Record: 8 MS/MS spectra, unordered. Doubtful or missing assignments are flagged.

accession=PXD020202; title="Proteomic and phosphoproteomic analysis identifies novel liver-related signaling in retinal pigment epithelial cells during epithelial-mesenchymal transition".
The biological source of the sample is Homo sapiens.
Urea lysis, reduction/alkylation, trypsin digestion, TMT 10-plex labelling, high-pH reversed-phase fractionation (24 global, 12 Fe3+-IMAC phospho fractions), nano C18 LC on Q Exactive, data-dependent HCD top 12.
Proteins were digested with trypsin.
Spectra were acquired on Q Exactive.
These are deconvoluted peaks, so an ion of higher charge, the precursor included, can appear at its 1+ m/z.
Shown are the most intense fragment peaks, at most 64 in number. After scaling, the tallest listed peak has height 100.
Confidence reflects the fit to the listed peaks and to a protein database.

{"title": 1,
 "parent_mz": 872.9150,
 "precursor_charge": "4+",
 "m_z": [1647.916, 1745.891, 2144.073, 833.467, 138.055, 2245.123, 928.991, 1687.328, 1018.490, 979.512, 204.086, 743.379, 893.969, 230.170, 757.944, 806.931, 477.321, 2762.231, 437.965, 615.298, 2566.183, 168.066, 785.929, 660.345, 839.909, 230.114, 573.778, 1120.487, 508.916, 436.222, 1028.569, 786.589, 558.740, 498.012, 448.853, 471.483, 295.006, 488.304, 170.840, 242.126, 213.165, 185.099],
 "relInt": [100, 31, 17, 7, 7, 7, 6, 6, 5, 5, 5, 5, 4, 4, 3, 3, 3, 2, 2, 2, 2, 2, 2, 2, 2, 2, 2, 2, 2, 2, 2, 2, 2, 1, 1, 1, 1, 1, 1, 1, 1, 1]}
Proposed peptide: [+229.1629]-S[+79.9663]HSHTQEQTGETASEEQRPGGPSANVTK[+229.1629]
Confidence in the match: 45%
Also possible: [+229.1629]-SHS[+79.9663]HTQEQTGETASEEQRPGGPSANVTK[+229.1629] (25%); [+229.1629]-SHSHT[+79.9663]QEQTGETASEEQRPGGPSANVTK[+229.1629] (20%)
Protein: RNA polymerase II-associated protein 1 (RPAP1, Q9BWH6) | Measured neutral mass: 3487.631 Da
Annotation (top candidate): 2144.07 (y19) | 2245.12 (y20) | 928.99 (y16(2+)) | 1018.49 (b7-H3PO4) | 979.51 (y17(2+)) | 230.17 (tag ion) | 477.32 (y2) | 660.35 (b4-H3PO4) | 573.78 (b8-H3PO4(2+)) | 558.74 (b7(2+))

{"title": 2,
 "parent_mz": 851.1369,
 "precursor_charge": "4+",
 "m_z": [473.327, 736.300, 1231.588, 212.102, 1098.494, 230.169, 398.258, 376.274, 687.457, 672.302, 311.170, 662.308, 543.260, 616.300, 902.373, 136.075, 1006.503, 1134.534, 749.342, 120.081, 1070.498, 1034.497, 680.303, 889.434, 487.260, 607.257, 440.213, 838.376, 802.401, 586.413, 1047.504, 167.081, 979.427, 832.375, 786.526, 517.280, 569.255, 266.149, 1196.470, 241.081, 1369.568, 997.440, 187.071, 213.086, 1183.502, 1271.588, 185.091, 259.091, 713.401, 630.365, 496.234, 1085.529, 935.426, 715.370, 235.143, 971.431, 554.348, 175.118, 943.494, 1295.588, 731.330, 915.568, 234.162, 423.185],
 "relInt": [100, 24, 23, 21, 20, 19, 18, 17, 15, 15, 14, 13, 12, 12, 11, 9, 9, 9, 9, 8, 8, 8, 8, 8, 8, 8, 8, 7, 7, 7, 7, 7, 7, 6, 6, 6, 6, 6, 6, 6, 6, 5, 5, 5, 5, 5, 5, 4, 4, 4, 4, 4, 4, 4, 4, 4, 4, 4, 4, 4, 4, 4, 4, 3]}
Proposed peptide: [+229.1629]-VS[+79.9663]PSSTEADGELYVFNTPSGTSSVETQM[+15.9949]R
Confidence in the match: 90%
Modified residues: a TMT 6/10/11-plex tag on the N-terminus, phosphorylation on S2 and oxidation on M28 | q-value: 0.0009 | Protein: GRB2-associated-binding protein 1 (GAB1, Q13480) | Measured neutral mass: 3400.518 Da
Annotation: 1231.59 (y12-CH4SO) | 230.17 (tag ion) | 398.26 (b2-H3PO4) | 662.31 (b4-H2O) | 616.30 (y5-CH4SO) | 136.08 (Imm-Y) | 1134.53 (y11-CH4SO) | 749.34 (b5-H2O) | 120.08 (Imm-F) | 680.30 (y5) | 889.43 (y8-CH4SO) | 487.26 (y4-CH4SO) | 802.40 (y7-CH4SO) | 1047.50 (y10-CH4SO) | 979.43 (b7-H2O) | 1369.57 (b11) | 997.44 (b7) | 1183.50 (b9) | 1271.59 (b11-H3PO4) | 496.23 (b2) | 1085.53 (b9-H3PO4) | 935.43 (y8-H2O) | 715.37 (y6-CH4SO) | 175.12 (y1) | 1295.59 (y12)

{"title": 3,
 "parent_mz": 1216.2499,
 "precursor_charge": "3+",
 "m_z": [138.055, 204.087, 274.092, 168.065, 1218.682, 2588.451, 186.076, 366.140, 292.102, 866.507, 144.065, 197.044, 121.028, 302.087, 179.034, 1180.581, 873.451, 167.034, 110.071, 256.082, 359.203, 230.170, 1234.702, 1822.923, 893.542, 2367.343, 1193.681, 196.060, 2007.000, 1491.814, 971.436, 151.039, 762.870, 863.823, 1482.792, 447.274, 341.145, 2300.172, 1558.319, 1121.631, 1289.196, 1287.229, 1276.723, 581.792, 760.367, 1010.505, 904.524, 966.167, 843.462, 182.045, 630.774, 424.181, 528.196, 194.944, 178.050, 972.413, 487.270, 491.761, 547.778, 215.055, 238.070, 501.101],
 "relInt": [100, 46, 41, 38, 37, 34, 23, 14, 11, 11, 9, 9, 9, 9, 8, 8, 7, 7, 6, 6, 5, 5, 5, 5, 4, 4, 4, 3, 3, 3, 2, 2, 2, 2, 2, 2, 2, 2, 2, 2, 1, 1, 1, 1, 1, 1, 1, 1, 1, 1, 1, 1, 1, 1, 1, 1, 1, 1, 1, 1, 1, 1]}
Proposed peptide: [+229.1629]-TSS[+79.9663]DSALHTSVMNPSPQDTYPGPTPPSILPSR
Confidence in the match: 30%
Also possible: [+229.1629]-TSSDS[+79.9663]ALHTSVMNPSPQDTYPGPTPPSILPSR (20%); [+229.1629]-T[+79.9663]SSDSALHTSVMNPSPQDTYPGPTPPSILPSR (20%); [+229.1629]-TS[+79.9663]SDSALHTSVMNPSPQDTYPGPTPPSILPSR (20%)
Protein: CREB-regulated transcription coactivator 2 (CRTC2, Q53ET0) | Measured neutral mass: 3645.728 Da
Annotation (top candidate): 1218.68 (y12) | 866.51 (y8) | 873.45 (b7-H3PO4) | 110.07 (Imm-H) | 359.20 (y3) | 230.17 (tag ion) | 1822.92 (y17) | 2007.00 (y19) | 971.44 (b7) | 1482.79 (y14) | 1121.63 (y11) | 760.37 (b6-H3PO4) | 1010.51 (b8-H3PO4) | 487.27 (b3-H3PO4)

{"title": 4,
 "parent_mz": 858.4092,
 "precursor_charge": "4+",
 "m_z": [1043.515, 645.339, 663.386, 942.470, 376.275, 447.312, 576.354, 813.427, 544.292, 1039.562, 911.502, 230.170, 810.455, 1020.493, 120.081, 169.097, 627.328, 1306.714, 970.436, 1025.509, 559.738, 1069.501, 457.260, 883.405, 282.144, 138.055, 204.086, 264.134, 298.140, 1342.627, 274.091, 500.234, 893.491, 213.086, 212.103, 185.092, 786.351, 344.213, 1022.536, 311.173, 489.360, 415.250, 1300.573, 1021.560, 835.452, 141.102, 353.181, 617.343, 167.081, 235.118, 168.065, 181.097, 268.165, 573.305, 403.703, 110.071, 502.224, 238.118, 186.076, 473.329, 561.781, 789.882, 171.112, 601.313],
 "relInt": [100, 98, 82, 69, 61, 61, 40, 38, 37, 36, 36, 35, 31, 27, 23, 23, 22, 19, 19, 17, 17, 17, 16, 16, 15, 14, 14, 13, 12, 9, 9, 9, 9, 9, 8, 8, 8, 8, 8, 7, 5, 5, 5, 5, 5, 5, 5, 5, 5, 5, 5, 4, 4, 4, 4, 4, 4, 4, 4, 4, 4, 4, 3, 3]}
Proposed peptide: [+229.1629]-NAETPAETPTTAEAC[+57.0215]S[+79.9663]PSPAVQTFSEAK[+229.1629]
Confidence in the match: 45%
Also possible: [+229.1629]-NAETPAETPTTAEAC[+57.0215]SPS[+79.9663]PAVQTFSEAK[+229.1629] (30%); [+229.1629]-NAETPAETPTT[+79.9663]AEAC[+57.0215]SPSPAVQTFSEAK[+229.1629] (10%); [+229.1629]-NAETPAETPT[+79.9663]TAEAC[+57.0215]SPSPAVQTFSEAK[+229.1629] (10%)
Protein: Zinc finger and BTB domain-containing protein 40 (ZBTB40, Q9NUA8) | Measured neutral mass: 3429.608 Da
Annotation (top candidate): 1043.52 (b8) | 645.34 (b4) | 663.39 (y4) | 942.47 (b7) | 376.28 (y1) | 447.31 (y2) | 576.35 (y3) | 813.43 (b6) | 544.29 (b3) | 1039.56 (y7) | 911.50 (y6) | 230.17 (tag ion) | 810.46 (y5) | 120.08 (Imm-F) | 169.10 (internal PA) | 627.33 (b4-H2O) | 1306.71 (y10) | 1025.51 (b8-H2O) | 282.14 (internal PSP) | 264.13 (internal PSP-H2O) | 298.14 (internal PAE) | 500.23 (internal PTTAE) | 893.49 (y6-H2O) | 185.09 (internal PS) | 344.21 (b1) | 1022.54 (y7-NH3) | 415.25 (b2) | 141.10 (internal PA-CO) | 353.18 (internal PSPA) | 617.34 (a4) | 167.08 (internal PS-H2O) | 268.17 (internal PAV) | 171.11 (internal AV)

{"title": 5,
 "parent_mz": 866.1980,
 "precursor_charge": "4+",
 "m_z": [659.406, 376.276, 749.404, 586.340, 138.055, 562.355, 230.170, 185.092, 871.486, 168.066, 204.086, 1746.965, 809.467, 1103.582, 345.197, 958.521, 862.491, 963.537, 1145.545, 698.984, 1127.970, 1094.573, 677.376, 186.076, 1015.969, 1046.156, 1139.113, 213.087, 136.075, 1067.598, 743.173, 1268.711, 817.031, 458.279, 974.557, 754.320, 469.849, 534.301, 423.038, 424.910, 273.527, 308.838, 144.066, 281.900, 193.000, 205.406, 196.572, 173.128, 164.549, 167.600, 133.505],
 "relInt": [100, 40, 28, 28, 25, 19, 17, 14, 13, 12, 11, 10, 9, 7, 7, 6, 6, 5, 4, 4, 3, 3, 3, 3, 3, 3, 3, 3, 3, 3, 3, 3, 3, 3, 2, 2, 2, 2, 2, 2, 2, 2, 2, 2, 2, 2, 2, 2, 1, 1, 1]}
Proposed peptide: [+229.1629]-DLQYITVS[+79.9663]K[+229.1629]EELSSGDSLSPDPWK[+229.1629]
Confidence in the match: 90%
Modified residues: a TMT 6/10/11-plex tag on the N-terminus, phosphorylation on S8, a TMT 6/10/11-plex tag on K9 and a TMT 6/10/11-plex tag on K24 | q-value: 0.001 | Protein: Afadin (AFDN, P55196) | Measured neutral mass: 3460.763 Da
Annotation: 659.41 (y3) | 376.28 (y1) | 749.40 (b4) | 586.34 (b3) | 562.36 (y2) | 230.17 (tag ion) | 185.09 (internal SP) | 871.49 (y5) | 1746.97 (b11-H3PO4) | 809.47 (b10-H3PO4(2+)) | 1103.58 (b16-H3PO4(2+)) | 345.20 (b1) | 958.52 (y6) | 862.49 (b5) | 963.54 (b6) | 213.09 (internal PD) | 136.08 (Imm-Y) | 458.28 (b2)

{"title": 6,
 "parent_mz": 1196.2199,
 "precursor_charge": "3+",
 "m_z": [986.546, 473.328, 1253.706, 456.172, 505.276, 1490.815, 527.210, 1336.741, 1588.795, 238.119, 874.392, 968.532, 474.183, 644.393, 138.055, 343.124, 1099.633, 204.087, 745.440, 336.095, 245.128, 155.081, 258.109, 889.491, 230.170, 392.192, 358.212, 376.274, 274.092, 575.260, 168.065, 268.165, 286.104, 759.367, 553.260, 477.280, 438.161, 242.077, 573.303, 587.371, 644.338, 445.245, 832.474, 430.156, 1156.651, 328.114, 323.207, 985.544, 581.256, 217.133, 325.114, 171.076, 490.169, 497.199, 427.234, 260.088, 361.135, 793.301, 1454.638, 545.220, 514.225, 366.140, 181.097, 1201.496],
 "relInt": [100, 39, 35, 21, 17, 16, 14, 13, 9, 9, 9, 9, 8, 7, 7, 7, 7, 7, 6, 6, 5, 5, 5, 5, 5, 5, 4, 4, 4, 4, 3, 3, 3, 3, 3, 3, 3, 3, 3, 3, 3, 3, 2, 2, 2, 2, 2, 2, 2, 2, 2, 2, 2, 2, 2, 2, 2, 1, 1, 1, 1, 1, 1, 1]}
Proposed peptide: [+42.0106]-AGSDTAPFLSQADDPDDGPVPGT[+79.9663]PGLPGSTGNPK[+229.1629]
Confidence in the match: 98%
Modified residues: acetylation on the N-terminus, phosphorylation on T23 and a TMT 6/10/11-plex tag on K34 | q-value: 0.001 | Protein: Protein spinster homolog 1 (SPNS1, Q9H2V7) | Measured neutral mass: 3585.638 Da
Annotation: 986.55 (y8) | 473.33 (y2) | 1253.71 (y11) | 456.17 (b5-H2O) | 1490.82 (y14-H3PO4) | 527.21 (b6-H2O) | 1336.74 (y12-H3PO4) | 1588.80 (y14) | 968.53 (y8-H2O) | 474.18 (b5) | 644.39 (y4) | 1099.63 (y9) | 745.44 (y5) | 336.10 (internal PGT[+79.9663]) | 245.13 (internal PF) | 155.08 (internal GP) | 258.11 (b3) | 889.49 (y7) | 230.17 (tag ion) | 358.21 (internal PFL) | 376.27 (y1) | 268.17 (internal PGL) | 242.08 (internal GSD-H2O) | 573.30 (internal PFLSQ) | 587.37 (y3) | 644.34 (internal PFLSQA) | 445.25 (internal PFLS) | 832.47 (y6) | 430.16 (internal QADD) | 1156.65 (y10) | 328.11 (internal DDP) | 581.26 (internal PDDGPV) | 217.13 (internal PF-CO) | 171.08 (b2) | 490.17 (internal PGT[+79.9663]PG) | 260.09 (internal GSD) | 361.14 (internal GSDT) | 545.22 (b6) | 514.23 (internal PGSTGN)

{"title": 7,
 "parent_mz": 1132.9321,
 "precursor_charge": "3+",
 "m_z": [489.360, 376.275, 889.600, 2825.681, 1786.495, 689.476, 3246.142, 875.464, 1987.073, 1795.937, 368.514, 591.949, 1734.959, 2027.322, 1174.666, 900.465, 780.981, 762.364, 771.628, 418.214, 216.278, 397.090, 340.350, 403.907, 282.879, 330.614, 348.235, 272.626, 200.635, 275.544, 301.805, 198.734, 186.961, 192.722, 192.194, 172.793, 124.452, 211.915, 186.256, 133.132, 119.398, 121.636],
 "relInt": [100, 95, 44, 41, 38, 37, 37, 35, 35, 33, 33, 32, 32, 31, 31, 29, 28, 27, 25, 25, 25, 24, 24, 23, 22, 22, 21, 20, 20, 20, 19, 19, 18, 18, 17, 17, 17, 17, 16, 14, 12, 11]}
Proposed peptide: [+229.1629]-LGTSDATGSLQGDSMTETVAENIVTSILK[+229.1629]
Confidence in the match: 60%
Measured neutral mass: 3395.774 Da
Annotation: 489.36 (y2) | 376.28 (y1) | 889.60 (y6) | 689.48 (y4) | 875.46 (b7)

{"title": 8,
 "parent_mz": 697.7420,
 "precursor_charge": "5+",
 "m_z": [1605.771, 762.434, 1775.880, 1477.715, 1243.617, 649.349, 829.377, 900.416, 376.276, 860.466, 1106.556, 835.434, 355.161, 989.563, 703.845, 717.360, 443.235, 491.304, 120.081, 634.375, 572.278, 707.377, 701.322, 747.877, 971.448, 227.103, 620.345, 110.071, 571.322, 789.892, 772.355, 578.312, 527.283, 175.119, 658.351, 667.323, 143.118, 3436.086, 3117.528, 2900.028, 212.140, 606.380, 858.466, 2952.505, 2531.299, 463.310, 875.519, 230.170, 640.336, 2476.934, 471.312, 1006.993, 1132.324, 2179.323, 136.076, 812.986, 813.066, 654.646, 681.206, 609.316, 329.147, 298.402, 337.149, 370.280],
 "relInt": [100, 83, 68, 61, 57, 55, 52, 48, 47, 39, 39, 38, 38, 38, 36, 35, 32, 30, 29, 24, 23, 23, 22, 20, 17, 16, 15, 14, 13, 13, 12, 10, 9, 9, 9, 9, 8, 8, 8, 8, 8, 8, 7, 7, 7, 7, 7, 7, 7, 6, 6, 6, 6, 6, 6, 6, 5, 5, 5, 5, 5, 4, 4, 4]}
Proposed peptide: [+229.1629]-DSLGDFIEHYAQLGPSSPEQLAAGAEEGGGPR
Confidence in the match: 90%
Modified residues: a TMT 6/10/11-plex tag on the N-terminus | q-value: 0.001 | Protein: Transcriptional regulator protein Pur-beta (PURB, Q96QR8) | Measured neutral mass: 3483.674 Da
Annotation: 1605.77 (b12) | 1775.88 (b14) | 1477.72 (b11) | 1243.62 (b9) | 829.38 (y9) | 900.42 (y10) | 1106.56 (b8) | 355.16 (internal PEQ) | 703.85 (b10(2+)) | 717.36 (b5) | 443.24 (y5) | 120.08 (Imm-F) | 572.28 (y6) | 701.32 (y7) | 971.45 (y11) | 227.10 (internal PE) | 110.07 (Imm-H) | 772.36 (y8) | 175.12 (y1) | 230.17 (tag ion) | 136.08 (Imm-Y) | 329.15 (internal GPSS) | 337.15 (internal PEQ-H2O)